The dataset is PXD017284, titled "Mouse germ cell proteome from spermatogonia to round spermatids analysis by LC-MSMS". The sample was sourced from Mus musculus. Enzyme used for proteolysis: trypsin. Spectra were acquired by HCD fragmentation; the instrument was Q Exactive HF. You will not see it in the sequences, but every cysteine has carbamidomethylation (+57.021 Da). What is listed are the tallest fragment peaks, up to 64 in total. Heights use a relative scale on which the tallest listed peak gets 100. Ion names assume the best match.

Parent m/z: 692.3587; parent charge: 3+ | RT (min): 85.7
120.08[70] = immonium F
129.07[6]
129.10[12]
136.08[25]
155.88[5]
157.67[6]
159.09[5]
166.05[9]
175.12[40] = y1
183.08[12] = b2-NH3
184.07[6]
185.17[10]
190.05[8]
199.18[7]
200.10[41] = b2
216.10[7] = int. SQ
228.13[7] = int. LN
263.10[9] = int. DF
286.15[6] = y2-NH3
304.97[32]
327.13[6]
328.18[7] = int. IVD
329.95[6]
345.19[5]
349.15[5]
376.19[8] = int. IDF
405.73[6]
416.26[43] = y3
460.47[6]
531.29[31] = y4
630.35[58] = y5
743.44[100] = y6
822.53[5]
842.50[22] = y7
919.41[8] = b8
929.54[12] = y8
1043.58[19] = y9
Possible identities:
- AQESQIDFLNSVIVDLQR [99%]
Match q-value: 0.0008
Precursor neutral mass: 2074.054 Da